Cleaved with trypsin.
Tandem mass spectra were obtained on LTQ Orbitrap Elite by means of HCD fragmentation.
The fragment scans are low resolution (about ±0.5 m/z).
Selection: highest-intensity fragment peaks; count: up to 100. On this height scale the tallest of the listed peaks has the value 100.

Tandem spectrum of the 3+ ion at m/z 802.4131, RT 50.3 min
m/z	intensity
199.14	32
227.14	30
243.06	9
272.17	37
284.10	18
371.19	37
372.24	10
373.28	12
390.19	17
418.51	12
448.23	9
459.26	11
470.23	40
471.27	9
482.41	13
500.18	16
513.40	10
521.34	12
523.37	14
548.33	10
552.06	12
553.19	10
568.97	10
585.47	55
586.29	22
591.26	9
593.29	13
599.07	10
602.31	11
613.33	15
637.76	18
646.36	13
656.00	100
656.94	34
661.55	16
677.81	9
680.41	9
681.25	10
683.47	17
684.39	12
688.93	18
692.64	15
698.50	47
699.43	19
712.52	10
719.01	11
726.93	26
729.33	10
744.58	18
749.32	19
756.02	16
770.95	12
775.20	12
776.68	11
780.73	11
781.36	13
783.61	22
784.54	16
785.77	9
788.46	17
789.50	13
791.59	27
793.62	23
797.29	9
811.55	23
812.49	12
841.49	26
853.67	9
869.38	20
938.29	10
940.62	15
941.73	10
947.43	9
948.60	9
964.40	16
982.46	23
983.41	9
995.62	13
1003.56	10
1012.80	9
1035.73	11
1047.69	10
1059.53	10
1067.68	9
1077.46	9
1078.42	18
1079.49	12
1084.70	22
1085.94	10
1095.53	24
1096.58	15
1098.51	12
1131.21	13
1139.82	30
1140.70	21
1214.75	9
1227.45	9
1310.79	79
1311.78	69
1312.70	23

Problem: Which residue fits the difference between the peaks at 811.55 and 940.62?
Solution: It works out to 129.07, which fits glutamate (E) (residue mass 129.04).

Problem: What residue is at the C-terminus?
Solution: Arginine, R.

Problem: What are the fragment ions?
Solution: 656.00 y12 2+, 1310.79 y12, 1311.78 y12 isotope, 585.47 y5, 698.50 y6, 470.23 y4, 371.19 y3, 272.17 y2, 199.14 a2, 227.14 b2, 1095.53 b10, 982.46 b9, 811.55 y7, 1084.70 y10, 586.29 y5 isotope, 699.43 y6 isotope, 390.19 b3, 964.40 b9-H2O, 661.55 b12 2+, 1096.58 b10 isotope, 940.62 y8, 812.49 y7 isotope, 459.26 b4-H2O, 548.33 b5, 712.52 y13 2+, 941.73 y8 isotope, 983.41 b9 isotope, 471.27 y4 isotope

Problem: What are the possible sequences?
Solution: LLYSAGTM[Oxidation]EIPEGSEIIDVVPR (confidence 99%)